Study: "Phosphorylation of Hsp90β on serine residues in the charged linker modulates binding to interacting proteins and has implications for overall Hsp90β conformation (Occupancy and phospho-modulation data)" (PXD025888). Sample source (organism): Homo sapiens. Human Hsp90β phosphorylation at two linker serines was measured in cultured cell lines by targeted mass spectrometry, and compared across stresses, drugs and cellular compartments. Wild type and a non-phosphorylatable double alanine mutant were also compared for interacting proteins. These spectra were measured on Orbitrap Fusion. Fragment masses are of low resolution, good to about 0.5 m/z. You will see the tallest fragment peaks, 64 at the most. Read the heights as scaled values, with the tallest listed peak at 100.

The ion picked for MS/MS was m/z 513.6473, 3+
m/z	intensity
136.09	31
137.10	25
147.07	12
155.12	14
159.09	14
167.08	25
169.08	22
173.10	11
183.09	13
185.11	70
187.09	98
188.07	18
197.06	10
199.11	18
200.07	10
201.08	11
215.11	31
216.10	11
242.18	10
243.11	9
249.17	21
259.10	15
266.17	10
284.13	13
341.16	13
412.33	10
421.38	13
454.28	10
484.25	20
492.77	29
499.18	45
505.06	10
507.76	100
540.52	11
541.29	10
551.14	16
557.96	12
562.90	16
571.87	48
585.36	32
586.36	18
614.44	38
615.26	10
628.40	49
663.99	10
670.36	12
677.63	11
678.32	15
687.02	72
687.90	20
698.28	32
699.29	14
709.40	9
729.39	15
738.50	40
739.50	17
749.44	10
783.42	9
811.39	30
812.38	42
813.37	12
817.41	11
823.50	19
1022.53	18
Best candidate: R(+10.01)PSR(+10.01)PINITSLVR(+10.01) - secure, 99%
PTMs: a heavy SILAC label on R1, a heavy SILAC label on R4 and a heavy SILAC label on R13; Calculated monoisotopic mass: 1537.9195 Da; Precursor error: +0.4 ppm; Protein match: E3 SUMO-protein ligase PIAS1 (PIAS1, O75925); Protein positions: 245-257; Organism: Homo sapiens
Assigned peaks: 185.11 = y1, 259.10 = b4++, 266.17 = y2-H2O, 284.13 = y2, 412.33 = b7-H2O++, 421.38 = b7++, 484.25 = y4, 499.18 = b4-H2O, 507.76 = parent-H2O+++, 562.90 = b10-H2O++, 571.87 = b10++, 585.36 = y5, 614.44 = b5, 615.26 = b5 isotope, 628.40 = b11++, 687.02 = y12++, 698.28 = y6, 699.29 = y6 isotope, 812.38 = y7, 813.37 = y7 isotope, 1022.53 = y9